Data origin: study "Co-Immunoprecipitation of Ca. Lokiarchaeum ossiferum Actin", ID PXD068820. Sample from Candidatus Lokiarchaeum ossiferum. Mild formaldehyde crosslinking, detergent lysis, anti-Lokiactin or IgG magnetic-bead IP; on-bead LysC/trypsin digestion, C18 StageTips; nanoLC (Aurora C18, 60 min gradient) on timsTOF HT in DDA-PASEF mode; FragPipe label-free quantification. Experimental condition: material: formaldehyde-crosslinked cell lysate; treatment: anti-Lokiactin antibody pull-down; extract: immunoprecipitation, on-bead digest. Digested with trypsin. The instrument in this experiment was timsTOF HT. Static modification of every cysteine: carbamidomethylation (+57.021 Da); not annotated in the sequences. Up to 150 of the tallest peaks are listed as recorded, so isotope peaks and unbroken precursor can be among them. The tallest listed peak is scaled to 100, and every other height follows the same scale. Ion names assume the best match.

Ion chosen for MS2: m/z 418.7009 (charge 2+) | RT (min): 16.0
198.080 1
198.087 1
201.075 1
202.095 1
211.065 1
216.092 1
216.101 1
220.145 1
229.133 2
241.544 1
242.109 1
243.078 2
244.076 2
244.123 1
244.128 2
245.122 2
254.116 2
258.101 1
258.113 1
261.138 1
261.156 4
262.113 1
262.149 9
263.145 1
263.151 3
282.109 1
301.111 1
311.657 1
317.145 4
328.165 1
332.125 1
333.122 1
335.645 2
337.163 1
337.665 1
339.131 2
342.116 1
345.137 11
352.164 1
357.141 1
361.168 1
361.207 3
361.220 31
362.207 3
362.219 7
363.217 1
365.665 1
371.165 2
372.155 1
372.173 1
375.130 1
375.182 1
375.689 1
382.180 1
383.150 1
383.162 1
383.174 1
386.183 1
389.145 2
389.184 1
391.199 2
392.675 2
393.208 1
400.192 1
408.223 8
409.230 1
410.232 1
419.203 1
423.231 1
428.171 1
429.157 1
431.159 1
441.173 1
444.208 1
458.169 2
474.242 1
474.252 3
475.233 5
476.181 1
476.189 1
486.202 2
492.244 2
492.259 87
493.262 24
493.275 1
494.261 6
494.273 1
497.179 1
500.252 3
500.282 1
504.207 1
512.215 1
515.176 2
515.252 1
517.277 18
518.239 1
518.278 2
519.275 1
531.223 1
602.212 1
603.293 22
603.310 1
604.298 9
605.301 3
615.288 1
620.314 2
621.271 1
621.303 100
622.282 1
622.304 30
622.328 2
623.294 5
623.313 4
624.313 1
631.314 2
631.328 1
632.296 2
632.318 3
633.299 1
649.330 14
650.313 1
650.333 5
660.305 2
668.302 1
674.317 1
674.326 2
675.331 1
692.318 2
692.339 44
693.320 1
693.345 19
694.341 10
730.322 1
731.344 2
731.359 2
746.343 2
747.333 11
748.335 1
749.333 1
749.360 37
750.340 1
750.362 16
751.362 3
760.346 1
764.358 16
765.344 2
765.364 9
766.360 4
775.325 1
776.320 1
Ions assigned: y5+ 621.303, y4+ 492.259, y6+ 692.339, y7+ 749.360, y3+ 361.220, y5+ isotope 622.304, y4+ isotope 493.262, y5-H2O+ 603.293, y6+ isotope 693.345, y7+ isotope 750.362, b4+ 345.137, y5-H2O+ isotope 604.298, y2+ 262.149, y4+ 2nd isotope 494.261, y4-NH3+ 475.233, y5+ 2nd isotope 623.313, a4+ 317.145, y5-H2O+ 2nd isotope 605.301, y7+ 2nd isotope 751.362, y4-H2O+ 474.252, y2+ isotope 263.151, y6-H2O+ 674.326, y2-NH3+ 245.122, b5-H2O+ 458.169, y7-H2O+ 731.344, b3+ 216.101, b5+ 476.189, y6-H2O++ 337.665, y7++ 375.182, b3-H2O+ 198.087, internal-AEM 332.125, y5+ 3rd isotope 624.313, y6-H2O+ isotope 675.331
Candidate: SGAEMVSR - 0.99
Modifications: none
Matched intensity: 65%
Cleavages seen: 6 of 7
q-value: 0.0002
Source protein: Archaeal histone A (NEF87_003109, A0ABY6HTI7)
Residues: 16-23